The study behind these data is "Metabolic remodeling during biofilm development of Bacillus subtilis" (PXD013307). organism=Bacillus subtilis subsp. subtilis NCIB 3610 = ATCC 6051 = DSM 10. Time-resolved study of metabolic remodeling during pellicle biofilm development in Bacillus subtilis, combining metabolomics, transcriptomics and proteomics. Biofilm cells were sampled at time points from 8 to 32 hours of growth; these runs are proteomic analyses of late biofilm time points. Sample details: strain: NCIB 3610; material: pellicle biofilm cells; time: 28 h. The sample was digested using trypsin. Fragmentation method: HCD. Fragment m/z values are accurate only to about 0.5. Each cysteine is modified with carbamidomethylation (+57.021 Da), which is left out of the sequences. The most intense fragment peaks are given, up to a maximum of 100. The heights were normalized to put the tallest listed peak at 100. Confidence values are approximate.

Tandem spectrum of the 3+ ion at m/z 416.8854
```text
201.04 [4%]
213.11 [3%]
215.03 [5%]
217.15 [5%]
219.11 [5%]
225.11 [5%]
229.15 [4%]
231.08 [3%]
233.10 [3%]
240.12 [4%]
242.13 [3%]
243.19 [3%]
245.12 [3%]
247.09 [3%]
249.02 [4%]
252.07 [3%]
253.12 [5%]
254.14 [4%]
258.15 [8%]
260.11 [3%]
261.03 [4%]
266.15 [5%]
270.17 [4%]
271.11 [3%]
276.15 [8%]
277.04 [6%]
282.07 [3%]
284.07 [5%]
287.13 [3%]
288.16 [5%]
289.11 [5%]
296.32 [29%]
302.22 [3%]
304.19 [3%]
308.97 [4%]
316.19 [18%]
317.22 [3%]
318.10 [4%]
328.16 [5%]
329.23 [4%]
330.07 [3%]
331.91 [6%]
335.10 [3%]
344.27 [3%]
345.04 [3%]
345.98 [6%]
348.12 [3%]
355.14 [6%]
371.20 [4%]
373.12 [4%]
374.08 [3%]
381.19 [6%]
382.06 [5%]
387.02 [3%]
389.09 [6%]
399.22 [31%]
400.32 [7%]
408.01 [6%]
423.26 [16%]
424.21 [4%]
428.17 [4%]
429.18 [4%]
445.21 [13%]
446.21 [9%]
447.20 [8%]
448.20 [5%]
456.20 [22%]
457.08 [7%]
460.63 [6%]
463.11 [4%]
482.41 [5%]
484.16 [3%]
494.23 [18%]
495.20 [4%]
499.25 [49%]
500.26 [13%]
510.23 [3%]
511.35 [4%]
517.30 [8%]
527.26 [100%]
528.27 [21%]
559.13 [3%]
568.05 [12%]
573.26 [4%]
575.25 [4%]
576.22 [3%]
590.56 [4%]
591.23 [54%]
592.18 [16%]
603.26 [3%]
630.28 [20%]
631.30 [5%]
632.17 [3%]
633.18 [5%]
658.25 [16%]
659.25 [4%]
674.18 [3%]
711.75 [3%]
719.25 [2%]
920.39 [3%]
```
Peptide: RLEGAMPAFEK - very high, 99%
Modifications: none
Formula: C55H89N15O16S
Calculated mass: 1247.6332 Da
Precursor mass error: +0.9 ppm
Matched intensity: 47%
Bonds covered: 8 of 10
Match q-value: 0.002
Protein match: Putative endonuclease MutS2 (mutSB, P94545)
Protein positions: 615-625
Species: Bacillus subtilis
Neutral mass: 1247.634 Da
Residues the ladder does not order: R1-L2, E10-K11
Identified fragments: 242.13 (a2) | 258.15 (y2-H2O) | 270.17 (b2) | 276.15 (y2) | 296.32 (y5++) | 371.20 (a3) | 399.22 (b3) | 400.32 (b3 13C) | 423.26 (y3) | 424.21 (y3 13C) | 456.20 (b4) | 457.08 (b4 13C) | 494.23 (y4) | 495.20 (y4 13C) | 527.26 (b5) | 528.27 (b5 13C) | 591.23 (y5) | 592.18 (y5 13C) | 658.25 (b6) | 659.25 (b6 13C)